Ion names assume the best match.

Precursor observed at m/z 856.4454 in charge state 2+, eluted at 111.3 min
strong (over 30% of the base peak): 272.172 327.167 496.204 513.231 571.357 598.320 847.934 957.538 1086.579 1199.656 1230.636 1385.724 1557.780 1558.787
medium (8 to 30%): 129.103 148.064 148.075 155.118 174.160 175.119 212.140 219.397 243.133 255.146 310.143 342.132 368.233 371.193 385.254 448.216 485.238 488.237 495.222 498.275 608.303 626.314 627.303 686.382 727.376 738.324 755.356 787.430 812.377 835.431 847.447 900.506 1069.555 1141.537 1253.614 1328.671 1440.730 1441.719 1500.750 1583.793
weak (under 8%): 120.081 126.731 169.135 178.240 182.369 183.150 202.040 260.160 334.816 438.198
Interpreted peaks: y_1 +R at 175.119 | y_2 +P at 272.172 | y_3 +L at 385.254 | y_5 +SV at 571.357 | y_6 +D at 686.382 | y_7 +T at 787.430 | y_8 +L at 900.506 | y_9 +G at 957.538 | y_10 +E at 1086.579 | y_11 +I at 1199.656 | y_13 +GE at 1385.724 | y_14 +D at 1500.750 | y_15 +G at 1557.780 | b_1 +(+26.02)-K at 155.118 | b_2 +G at 212.140 | b_3 +D at 327.167 | b_5 +GE at 513.231 | b_6 +I at 626.314 | b_7 +E at 755.356 | b_8 +G at 812.377 | b_11 +LTD at 1141.537 | b_14 +SVL at 1440.730 | y_2-NH3 at 255.146 | y_3-NH3 at 368.233 | y_10-NH3 at 1069.555 | b_3-NH3 at 310.143 | b_5-H2O at 495.222 | b_5-NH3 at 496.204 | b_6-H2O at 608.303 | b_7-NH3 at 738.324 | a_5 at 485.238 | a_6 at 598.320 | p-H2O²⁺ at 847.447 | p-NH3²⁺ at 847.934 | EI internal at 243.133 | y_15 iso1 at 1558.787
Proposed sequence: (+26.02)-KGDGEIEGLTDSVLPR
Conf.: very likely
Could also be: none
Modifications: an acetaldehyde adduct on the N-terminus | Precursor error: -1.5 ppm | Share of listed intensity explained: 79% | Cleavages seen: 13 of 15 | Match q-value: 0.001 | Protein: Small ribosomal subunit protein eS6 (rps-6, Q9NEN6) | Protein positions: 116-131

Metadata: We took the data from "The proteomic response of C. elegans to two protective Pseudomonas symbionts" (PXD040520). Organism of origin: Caenorhabditis elegans. Sample conditions: material: whole body; genotype: wild type; treatment: Escherichia coli OP50 (control); time: 12 h post L4 (young adult); medium: peptone-free medium plates. Digestion enzyme: trypsin. Instrument: Orbitrap Fusion Lumos; fragmentation: HCD.